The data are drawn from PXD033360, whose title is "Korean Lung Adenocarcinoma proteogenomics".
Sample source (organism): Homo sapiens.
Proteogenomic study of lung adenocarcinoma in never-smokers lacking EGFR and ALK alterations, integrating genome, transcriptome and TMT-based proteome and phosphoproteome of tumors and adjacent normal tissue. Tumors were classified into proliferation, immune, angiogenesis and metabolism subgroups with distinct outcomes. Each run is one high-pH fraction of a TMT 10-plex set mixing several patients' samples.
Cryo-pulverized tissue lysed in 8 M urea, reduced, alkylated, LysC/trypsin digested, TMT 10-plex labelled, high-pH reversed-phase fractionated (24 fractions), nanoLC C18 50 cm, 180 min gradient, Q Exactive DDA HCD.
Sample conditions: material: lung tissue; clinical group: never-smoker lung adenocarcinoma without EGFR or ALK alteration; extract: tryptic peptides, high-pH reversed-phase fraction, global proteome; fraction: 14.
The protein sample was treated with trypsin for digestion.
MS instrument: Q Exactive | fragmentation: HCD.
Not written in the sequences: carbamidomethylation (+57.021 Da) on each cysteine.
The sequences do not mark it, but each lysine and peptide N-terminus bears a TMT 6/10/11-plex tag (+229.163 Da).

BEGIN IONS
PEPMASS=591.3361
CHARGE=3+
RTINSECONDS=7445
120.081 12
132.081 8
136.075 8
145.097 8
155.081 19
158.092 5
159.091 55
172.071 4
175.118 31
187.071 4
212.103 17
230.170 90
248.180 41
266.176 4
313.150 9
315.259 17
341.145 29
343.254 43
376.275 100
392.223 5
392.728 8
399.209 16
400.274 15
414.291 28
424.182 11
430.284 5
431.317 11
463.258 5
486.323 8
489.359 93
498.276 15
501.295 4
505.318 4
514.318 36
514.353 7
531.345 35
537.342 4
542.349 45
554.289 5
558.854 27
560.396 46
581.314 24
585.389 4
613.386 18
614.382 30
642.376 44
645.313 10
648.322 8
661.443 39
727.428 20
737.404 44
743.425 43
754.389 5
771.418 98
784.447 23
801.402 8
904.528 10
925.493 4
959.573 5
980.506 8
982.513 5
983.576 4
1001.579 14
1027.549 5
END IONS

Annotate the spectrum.
y1 at 376.275, b5 at 771.418, y2 at 489.359, cleaved tag at 230.170, y3 at 560.396, b4 at 642.376, b1 at 343.254, a5 at 743.425, y4 at 661.443, b3 at 514.318, a4 at 614.382, int. EPGG at 341.145, int. PG at 155.081, int. PGG at 212.103, a1 at 315.259, b2 at 400.274, y8 at 1001.579, y7 at 904.528, a3 at 486.323, b5-NH3 at 754.389, b8 at 982.513, b7 at 925.493, int. GN at 172.071, y8++ at 501.295, int. GQ(deam) at 187.071, y8-H2O at 983.576

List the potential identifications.
LGNQEPGGQ(deam)TALK
Probability: 0.99